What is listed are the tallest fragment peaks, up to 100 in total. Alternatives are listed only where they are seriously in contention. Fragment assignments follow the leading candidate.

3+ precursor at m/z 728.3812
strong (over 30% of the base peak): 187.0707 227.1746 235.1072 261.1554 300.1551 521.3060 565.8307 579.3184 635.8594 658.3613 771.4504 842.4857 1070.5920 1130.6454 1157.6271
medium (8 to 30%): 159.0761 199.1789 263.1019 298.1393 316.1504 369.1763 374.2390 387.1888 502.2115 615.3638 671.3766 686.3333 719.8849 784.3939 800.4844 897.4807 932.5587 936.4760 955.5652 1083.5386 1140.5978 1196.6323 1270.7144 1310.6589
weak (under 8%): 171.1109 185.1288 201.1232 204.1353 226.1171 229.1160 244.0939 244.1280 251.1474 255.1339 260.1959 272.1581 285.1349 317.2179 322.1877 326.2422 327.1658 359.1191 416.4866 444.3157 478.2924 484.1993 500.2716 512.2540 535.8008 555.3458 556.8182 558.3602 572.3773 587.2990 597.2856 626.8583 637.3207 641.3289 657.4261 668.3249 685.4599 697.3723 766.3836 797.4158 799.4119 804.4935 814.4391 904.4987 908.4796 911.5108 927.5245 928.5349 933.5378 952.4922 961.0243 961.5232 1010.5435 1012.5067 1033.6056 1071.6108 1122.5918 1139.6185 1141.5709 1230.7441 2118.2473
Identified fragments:
m/z 235.1072: a2
m/z 719.8849: y13-H2O^2
m/z 263.1019: b2
m/z 897.4807: b8
m/z 784.3939: b7
m/z 1140.5978: y10-H2O
m/z 800.4844: y7
m/z 444.3157: y4
m/z 911.5108: y8-NH3
m/z 797.4158: y14^2
m/z 961.5232: y17^2 isotope
m/z 260.1959: y2
m/z 1141.5709: y10-NH3
m/z 928.5349: y8
m/z 685.4599: y6
m/z 961.0243: y17^2
m/z 572.3773: y5
m/z 952.4922: y17-NH3^2
m/z 766.3836: b7-H2O
m/z 555.3458: y5-NH3
Peptide call: DFLTLHGLQDDQDLQALLK - 0.90
PTMs: none | Molecular formula: C97H155N25O32 | Theoretical neutral mass: 2182.1270 Da | Error: -2.4 ppm | Backbone bonds with an ion: 10 of 18 | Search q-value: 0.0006 | Source protein: Phosphoinositide phospholipase C (Plcd1, A0A8C2M9P5) | Observed mass: 2182.122 Da
Probable co-eluting peptide: DALSDLALHFLNK, charge 2, m/z 728.89; its peaks: b2 187.0707, y2 261.1554, b3 300.1551, y3 374.2390, b4 387.1888, b5 502.2115, y4 521.3060, y5 658.3613, b7 686.3333, y6 771.4504, b8 799.4119, y7 842.4857, b9 936.4760, y8 955.5652, y9 1070.5920, b10 1083.5386, y10 1157.6271, b11 1196.6323, y11 1270.7144

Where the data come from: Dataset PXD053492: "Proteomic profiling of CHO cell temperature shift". organism=Cricetulus griseus. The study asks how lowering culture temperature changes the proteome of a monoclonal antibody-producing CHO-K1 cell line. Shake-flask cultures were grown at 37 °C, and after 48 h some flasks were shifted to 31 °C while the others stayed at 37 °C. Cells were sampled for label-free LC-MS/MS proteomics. Sample details: strain: CHO-K1 (monoclonal antibody producing); material: cells; medium: SFM-II; treatment: temperature shift to 31 °C. Peptides were produced with trypsin as the protease. Instrument: Orbitrap Eclipse, HCD.